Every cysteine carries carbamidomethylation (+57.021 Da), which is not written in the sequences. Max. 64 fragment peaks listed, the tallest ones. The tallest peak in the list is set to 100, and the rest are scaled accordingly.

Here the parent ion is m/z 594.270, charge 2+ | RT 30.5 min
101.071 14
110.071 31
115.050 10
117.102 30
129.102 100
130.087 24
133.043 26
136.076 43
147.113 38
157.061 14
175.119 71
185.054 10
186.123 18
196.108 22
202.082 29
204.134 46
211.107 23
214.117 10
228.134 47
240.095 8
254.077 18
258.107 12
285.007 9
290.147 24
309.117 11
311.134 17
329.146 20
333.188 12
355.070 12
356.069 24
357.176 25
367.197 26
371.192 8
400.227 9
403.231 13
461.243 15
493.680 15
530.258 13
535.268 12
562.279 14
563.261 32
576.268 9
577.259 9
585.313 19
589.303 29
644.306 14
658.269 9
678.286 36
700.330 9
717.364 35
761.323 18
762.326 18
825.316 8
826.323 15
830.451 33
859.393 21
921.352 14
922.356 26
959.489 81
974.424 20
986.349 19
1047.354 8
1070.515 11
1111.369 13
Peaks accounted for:
147.113 y1 +K
204.134 y2 +G
367.197 y3 +Y
530.258 y4 +Y
644.306 y5 +N
859.393 y7 +SQ
974.424 y8 +D
214.117 b2 +(+27.99)-GK
329.146 b3 +D
658.269 b6 +SQN
129.102 y1-H2O
130.087 y1-NH3
196.108 b2-H2O
311.134 b3-H2O
186.123 a2
101.071 imm Q
136.076 imm Y
Top candidate: (+27.99)-GKDSQNYYGK - fairly confident, 85%
Mods: formylation on the N-terminus; Molecular formula: C51H74N14O19; Cleavages seen: 7 of 9; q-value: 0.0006; Source protein: Choline transporter-like protein 2 (Slc44a2, Q8BY89); Organism: Mus musculus; Neutral mass: 1186.525 Da; Residues the ladder does not order: G1-K2, S4-Q5

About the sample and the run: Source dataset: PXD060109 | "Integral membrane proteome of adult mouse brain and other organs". This one is from Mus musculus. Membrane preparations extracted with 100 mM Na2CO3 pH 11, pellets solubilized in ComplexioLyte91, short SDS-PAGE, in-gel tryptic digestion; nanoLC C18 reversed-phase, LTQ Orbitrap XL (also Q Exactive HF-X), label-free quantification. Experimental condition: genotype: wild type; material: lung; extract: integral membrane fraction (carbonate-extracted); time: adult. The proteins were cleaved with trypsin.